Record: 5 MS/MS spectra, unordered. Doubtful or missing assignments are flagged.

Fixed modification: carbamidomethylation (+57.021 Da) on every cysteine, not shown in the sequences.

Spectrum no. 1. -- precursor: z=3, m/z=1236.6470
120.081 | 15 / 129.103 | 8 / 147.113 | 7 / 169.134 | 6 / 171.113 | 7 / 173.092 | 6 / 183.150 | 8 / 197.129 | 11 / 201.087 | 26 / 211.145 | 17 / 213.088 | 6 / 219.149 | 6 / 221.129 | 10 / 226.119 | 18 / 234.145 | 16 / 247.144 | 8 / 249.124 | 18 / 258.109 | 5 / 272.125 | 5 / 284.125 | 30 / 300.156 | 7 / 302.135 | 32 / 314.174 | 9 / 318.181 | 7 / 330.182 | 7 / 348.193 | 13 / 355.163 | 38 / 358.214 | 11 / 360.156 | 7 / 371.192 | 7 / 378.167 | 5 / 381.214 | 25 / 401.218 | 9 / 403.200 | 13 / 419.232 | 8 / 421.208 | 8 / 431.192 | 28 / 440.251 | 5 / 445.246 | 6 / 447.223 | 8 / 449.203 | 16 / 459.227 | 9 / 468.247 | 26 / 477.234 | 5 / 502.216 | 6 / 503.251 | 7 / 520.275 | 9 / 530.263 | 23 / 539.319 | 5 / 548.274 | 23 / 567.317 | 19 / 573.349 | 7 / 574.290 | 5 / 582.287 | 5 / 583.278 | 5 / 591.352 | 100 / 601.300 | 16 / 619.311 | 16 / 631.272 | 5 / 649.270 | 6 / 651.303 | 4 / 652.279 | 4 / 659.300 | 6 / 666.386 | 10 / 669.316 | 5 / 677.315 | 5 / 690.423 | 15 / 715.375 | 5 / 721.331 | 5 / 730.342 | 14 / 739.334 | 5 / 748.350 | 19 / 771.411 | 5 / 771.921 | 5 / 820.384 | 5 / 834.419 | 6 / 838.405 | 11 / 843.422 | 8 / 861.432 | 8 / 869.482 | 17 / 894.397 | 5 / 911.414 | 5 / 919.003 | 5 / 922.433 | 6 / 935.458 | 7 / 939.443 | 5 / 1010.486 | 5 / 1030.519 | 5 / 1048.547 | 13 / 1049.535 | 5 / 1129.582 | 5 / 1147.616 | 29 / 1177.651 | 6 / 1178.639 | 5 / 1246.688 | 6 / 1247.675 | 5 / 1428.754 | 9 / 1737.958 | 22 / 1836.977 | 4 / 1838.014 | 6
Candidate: AETFVAEIAGNSNPQELVVPVIGGHSGETIVPLFSK via the M+1 peak
Est. probability: 55%
Next best: AETFVAEIAGN[Deamidated]SNPQELVVPVIGGHSGETIVPLFSK 15%; AETFVAEIAGNSN[Deamidated]PQELVVPVIGGHSGETIVPLFSK 15%; none of these 15%
A deamidated peptide is hard to tell from a heavier isotope of the unmodified one.
Organism: Neurospora crassa | Observed mass: 3706.919 Da (M+1 peak)
Peak identities, assuming the first:
- immonium F, 120.081
- y1-18, 129.103
- y1, 147.113
- internal-VP-28, 169.134
- internal-VA, 171.113
- a2, 173.092
- internal-PL-28, 183.150
- internal-VP, 197.129
- b2, 201.087
- internal-PL, 211.145
- internal-FV-28, 219.149
- internal-TF-28, 221.129
- internal-PQ, 226.119
- y2, 234.145
- internal-FV, 247.144
- internal-TF, 249.124
- internal-QE, 258.109
- b3-18, 284.125
- internal-VAE, 300.156
- b3, 302.135
- internal-AEI, 314.174
- internal-FVA, 318.181
- internal-TFV-18, 330.182
- internal-TFV, 348.193
- internal-PQE, 355.163
- internal-PLF, 358.214
- internal-ETF-18, 360.156
- internal-QEL, 371.192
- internal-ETF, 378.167
- y3, 381.214
- internal-TFVA, 419.232
- a4, 421.208
- b4-18, 431.192
- internal-PLFS, 445.246
- internal-FVAE, 447.223
- b4, 449.203
- internal-PQEL, 468.247
- internal-ETFV, 477.234
- a5, 520.275
- b5-18, 530.263
- b5, 548.274
- internal-PQELV, 567.317
- y5, 591.352
- b6-18, 601.300
- b6, 619.311
- internal-PQELVV, 666.386
- y6, 690.423
- b7-18, 730.342
- b7, 748.350
- y15^2, 771.411
- b8-18, 843.422
- b8, 861.432
- y17^2, 869.482
- y11, 1177.651
- y14, 1428.754
- y17, 1737.958

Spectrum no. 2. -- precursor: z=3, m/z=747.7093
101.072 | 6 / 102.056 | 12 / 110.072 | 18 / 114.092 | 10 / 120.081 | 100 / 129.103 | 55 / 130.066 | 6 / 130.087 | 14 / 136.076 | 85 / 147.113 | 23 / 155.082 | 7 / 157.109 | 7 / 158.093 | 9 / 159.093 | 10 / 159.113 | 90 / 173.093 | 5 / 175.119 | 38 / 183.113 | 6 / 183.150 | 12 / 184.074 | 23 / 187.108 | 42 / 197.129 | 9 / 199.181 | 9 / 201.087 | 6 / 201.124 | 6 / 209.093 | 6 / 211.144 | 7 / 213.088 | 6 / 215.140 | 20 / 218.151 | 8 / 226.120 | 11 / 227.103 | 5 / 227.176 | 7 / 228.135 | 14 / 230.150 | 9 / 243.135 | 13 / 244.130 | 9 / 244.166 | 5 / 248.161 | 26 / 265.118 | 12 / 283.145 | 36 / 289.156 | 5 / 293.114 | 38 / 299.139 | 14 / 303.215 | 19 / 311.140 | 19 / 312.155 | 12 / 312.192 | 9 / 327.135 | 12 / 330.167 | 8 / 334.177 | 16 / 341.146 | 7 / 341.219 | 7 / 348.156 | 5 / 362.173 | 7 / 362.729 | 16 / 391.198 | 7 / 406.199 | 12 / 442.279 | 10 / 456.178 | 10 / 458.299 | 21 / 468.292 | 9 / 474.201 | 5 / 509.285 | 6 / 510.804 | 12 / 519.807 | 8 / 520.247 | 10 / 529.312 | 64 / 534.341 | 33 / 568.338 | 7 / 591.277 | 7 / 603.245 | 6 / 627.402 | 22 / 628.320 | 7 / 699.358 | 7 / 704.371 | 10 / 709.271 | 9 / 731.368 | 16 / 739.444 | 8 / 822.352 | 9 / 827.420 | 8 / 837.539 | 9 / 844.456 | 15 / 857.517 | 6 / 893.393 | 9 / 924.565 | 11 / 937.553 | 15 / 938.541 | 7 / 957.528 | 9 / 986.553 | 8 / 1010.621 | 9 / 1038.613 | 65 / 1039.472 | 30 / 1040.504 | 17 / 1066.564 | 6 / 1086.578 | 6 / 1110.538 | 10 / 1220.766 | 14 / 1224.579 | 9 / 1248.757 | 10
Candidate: DKFAEIQSAYEILSDPEKR via the M+2 peak
Est. probability: 60%
Next best: DKFAEIQ[Deamidated]SAYEILSDPEKR via the M+1 peak 35%
A deamidated peptide is hard to tell from a heavier isotope of the unmodified one.
Organism: Neurospora crassa | Observed mass: 2240.106 Da (M+2 peak)
Peak identities, assuming the first:
- immonium Q, 101.072
- immonium E, 102.056
- immonium F, 120.081
- immonium Y, 136.076
- y1-18, 157.109
- y1-17, 158.093
- y1, 175.119
- b2-18, 226.120
- b2-17, 227.103
- b2, 244.130
- y2, 303.215
- internal-FAE, 348.156
- b3, 391.198
- internal-YEI, 406.199
- y4, 529.312
- b5, 591.277
- b6, 704.371
- y6, 731.368
- y7-17, 827.420
- y7, 844.456
- y8, 957.528
- y9, 1086.578

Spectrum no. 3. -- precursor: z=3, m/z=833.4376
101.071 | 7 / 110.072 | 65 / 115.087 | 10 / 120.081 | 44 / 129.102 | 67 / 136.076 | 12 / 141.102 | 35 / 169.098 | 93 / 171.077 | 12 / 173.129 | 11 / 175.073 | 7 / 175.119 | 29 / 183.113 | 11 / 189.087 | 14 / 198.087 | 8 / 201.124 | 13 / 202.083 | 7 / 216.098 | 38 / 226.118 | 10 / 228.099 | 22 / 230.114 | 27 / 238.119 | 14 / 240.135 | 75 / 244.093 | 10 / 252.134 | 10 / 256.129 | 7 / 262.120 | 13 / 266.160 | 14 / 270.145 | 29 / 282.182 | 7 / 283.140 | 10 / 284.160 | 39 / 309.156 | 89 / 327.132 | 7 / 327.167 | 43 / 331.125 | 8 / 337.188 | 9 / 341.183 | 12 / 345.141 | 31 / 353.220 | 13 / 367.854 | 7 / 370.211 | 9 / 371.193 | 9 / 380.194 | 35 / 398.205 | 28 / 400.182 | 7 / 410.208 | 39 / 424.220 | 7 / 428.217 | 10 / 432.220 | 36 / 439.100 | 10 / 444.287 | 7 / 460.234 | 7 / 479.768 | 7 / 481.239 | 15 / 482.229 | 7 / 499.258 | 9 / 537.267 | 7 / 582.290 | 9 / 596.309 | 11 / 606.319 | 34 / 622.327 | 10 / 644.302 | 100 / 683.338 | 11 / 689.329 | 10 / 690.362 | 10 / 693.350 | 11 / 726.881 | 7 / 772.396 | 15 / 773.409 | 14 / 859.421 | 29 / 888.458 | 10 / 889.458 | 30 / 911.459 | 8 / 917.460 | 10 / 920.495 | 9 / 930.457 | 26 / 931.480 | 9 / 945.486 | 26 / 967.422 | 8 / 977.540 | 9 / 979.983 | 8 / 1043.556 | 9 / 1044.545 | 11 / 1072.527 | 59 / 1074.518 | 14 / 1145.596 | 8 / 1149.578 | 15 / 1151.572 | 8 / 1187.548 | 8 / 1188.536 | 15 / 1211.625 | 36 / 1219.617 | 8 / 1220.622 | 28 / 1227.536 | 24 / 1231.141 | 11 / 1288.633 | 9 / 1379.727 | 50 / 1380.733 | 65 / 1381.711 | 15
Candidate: TSLSSAATPAASAPAPALASKPDNNGK via the M+3 peak
Est. probability: 90%
Next best: nothing close
Organism: Neurospora crassa | Observed mass: 2497.291 Da (M+3 peak) | Order not shown by the fragments: T1-S2, L3-A13, P14-A15, P22-D23, N24-K27
Peak identities:
- y1-18, 129.102
- b2-18, 171.077
- b2, 189.087
- internal-SAA, 230.114
- internal-SAP-18, 238.119
- internal-PAA, 240.135
- internal-ATP-18, 252.134
- internal-SAP, 256.129
- internal-ATP, 270.145
- internal-PAL, 282.182
- b3-18, 284.160
- internal-PDN, 327.132
- internal-PAAS, 327.167
- internal-APAP, 337.188
- internal-KPD, 341.183
- internal-APAL, 353.220
- b4-18, 371.193
- internal-PAASA, 398.205
- internal-SKPD, 428.217
- y4, 432.220
- y12^2, 606.319
- y6, 644.302
- y14^2, 690.362
- y7, 772.396
- y8, 859.421
- y9, 930.457
- y10, 1043.556
- y25-17^2, 1145.596
- y12, 1211.625
- y14, 1379.727
- y14 M+1, 1380.733
- b16, 1381.711

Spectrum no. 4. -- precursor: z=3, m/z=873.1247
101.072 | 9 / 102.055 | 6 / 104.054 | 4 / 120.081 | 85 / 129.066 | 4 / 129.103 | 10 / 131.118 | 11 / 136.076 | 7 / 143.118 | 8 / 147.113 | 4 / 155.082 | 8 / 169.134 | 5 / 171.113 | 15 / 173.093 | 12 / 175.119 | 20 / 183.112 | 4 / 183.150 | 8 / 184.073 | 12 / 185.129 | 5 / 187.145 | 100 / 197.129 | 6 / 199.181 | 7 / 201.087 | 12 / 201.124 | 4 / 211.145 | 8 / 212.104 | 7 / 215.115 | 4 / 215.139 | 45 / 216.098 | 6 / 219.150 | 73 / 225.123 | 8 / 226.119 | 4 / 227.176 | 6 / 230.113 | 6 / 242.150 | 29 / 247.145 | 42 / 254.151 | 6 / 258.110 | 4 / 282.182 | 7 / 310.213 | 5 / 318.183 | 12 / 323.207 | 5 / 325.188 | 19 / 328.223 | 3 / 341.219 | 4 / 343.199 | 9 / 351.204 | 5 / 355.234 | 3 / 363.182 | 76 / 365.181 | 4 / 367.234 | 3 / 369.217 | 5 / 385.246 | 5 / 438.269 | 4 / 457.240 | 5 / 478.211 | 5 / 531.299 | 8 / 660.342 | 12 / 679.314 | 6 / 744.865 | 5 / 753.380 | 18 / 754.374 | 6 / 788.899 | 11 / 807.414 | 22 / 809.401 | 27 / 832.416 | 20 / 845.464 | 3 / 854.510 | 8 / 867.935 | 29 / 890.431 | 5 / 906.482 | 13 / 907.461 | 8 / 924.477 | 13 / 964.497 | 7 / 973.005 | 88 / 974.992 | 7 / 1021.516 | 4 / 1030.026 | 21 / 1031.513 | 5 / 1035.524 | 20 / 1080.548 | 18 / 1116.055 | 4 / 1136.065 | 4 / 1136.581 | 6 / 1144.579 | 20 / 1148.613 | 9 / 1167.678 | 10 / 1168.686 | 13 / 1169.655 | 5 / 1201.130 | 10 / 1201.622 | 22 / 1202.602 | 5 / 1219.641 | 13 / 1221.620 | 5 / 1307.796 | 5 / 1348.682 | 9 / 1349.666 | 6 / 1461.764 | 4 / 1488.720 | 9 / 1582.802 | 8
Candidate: TILGATNPLASAPGTIRGDFALDMGR via the M+2 peak
Est. probability: 99%
Next best: nothing close
Organism: Neurospora crassa | Observed mass: 2616.352 Da (M+2 peak) | Order not shown by the fragments: T1-I2, P13-D19, F20-L22, M24-G25
Peak identities:
- internal-GA-28, 101.072
- immonium M, 104.054
- immonium F, 120.081
- internal-GA, 129.066
- internal-LG-28, 143.118
- internal-PG, 155.082
- internal-LG, 171.113
- internal-AT, 173.093
- y1, 175.119
- internal-PL-28, 183.150
- internal-LA, 185.129
- a2, 187.145
- b2-18, 197.129
- internal-IL-28, 199.181
- internal-PL, 211.145
- internal-NP, 212.104
- y2-17, 215.115
- b2, 215.139
- internal-TN, 216.098
- internal-APG, 226.119
- internal-IL, 227.176
- internal-GAT, 230.113
- internal-LGA, 242.150
- internal-PLA, 282.182
- b3-18, 310.213
- internal-NPL, 325.188
- b3, 328.223
- internal-LGAT, 343.199
- internal-ILGA, 355.234
- y3, 363.182
- b4-18, 367.234
- internal-PLAS, 369.217
- b4, 385.246
- b5-18, 438.269
- y4, 478.211
- y14-17^2, 744.865
- y14^2, 753.380
- y15^2, 788.899
- y7, 809.401
- y16^2, 832.416
- y17^2, 867.935
- y18^2, 924.477
- y19-17^2, 964.497
- y19^2, 973.005
- y20-17^2, 1021.516
- y20^2, 1030.026
- y21^2, 1080.548
- y23-17^2, 1136.065
- y23^2, 1144.579
- y24^2, 1201.130
- y24^2 M+1, 1201.622
- y14-17, 1488.720

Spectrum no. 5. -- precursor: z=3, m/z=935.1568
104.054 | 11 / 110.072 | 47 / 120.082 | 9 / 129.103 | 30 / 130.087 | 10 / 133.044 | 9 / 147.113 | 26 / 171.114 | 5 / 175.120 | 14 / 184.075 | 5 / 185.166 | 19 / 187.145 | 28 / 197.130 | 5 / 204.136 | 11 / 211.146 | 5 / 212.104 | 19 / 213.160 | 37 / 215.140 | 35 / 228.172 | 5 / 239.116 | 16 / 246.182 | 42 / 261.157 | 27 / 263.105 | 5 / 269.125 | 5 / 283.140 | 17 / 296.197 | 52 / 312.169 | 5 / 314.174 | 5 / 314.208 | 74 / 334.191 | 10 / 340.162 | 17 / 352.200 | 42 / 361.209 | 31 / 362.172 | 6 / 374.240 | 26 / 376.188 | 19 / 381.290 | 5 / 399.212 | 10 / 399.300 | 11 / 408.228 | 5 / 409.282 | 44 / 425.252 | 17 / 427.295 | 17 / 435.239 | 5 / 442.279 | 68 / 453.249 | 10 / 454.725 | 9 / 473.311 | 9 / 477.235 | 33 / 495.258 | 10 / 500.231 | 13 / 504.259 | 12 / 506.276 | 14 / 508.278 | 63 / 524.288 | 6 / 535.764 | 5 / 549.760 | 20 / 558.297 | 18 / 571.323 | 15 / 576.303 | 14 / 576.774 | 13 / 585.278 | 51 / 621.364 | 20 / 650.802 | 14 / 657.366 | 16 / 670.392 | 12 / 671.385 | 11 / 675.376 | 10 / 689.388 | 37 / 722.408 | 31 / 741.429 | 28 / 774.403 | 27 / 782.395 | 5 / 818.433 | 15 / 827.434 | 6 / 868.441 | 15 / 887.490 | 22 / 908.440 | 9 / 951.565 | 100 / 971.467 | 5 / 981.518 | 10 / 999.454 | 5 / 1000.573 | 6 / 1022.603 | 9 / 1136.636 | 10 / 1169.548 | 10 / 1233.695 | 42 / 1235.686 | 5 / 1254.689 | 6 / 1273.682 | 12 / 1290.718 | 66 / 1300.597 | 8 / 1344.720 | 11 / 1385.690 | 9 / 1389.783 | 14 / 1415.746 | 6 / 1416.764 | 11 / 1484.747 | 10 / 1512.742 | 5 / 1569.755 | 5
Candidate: GNARPTGGAGCVAMLVGPNAPIAVEPGLR via the M+1 peak
Est. probability: 99%
Next best: nothing close
Organism: Neurospora crassa | Observed mass: 2802.449 Da (M+1 peak) | Order not shown by the fragments: G1-R4, P5-A9, G10-C11, P21-I22, P26-L28
Peak identities:
- immonium M, 104.054
- immonium C(cam), 133.044
- y1, 175.120
- internal-GPN, 269.125
- internal-PNA, 283.140
- internal-GPNA, 340.162
- b4, 399.212
- y4-17, 425.252
- y4, 442.279
- b11^2, 500.231
- b12^2, 549.760
- y5, 571.323
- b13-17^2, 576.774
- b13^2, 585.278
- b14^2, 650.802
- y6, 670.392
- y7, 741.429
- b9, 782.395
- y9, 951.565
- b11, 999.454
- y10, 1022.603
- y11, 1136.636
- b13, 1169.548
- y12, 1233.695
- y13-17, 1273.682
- y13, 1290.718
- b14, 1300.597
- y14, 1389.783
- a16, 1484.747
- b16, 1512.742
- b17, 1569.755

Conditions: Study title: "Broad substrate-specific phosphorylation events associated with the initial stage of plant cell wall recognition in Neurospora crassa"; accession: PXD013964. The sample originates from Neurospora crassa. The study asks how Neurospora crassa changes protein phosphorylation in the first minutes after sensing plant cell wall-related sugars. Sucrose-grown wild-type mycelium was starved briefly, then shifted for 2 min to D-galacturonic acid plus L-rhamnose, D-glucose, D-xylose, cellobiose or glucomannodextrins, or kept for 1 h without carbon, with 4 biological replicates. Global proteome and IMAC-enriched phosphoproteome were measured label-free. Sample details: strain: FGSC 2489; genotype: wild type; medium: Vogel's salts, pre-grown on 2% sucrose; treatment: D-xylose; dose: 2 mM; time: 2 minute. The protease here was trypsin. The experiment used Q Exactive as its mass spectrometer.